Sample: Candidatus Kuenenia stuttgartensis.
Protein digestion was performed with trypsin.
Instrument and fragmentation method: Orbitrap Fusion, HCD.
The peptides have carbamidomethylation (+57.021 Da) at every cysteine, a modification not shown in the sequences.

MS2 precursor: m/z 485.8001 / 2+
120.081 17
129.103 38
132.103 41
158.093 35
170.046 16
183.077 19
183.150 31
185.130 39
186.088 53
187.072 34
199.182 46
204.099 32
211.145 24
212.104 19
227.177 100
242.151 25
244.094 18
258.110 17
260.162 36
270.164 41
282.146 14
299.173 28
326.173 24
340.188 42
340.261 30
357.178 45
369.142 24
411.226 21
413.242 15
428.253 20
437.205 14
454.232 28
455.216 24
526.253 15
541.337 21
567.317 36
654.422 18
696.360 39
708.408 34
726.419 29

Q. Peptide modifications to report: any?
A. No modifications to list.

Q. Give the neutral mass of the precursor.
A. Evaluating 2 × (m/z − 1.00728) gives 969.586 Da.

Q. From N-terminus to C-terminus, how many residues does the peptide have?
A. 9 residues.

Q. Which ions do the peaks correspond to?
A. 132.103 y1+, 186.088 b2+, 299.173 b3+, 726.419 b7+, 227.177 y2-H2O+, 654.422 y6-H2O+, 282.146 b3-NH3+, 708.408 b7-H2O+, 158.093 a2+, 413.242 internal PTTI, 428.253 internal KPTT

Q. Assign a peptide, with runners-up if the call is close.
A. NAIKPTTIL
Probability: 98%

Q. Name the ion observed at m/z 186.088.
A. m/z 186.088 is b2+: the first 2 residues (NA), charge 1+.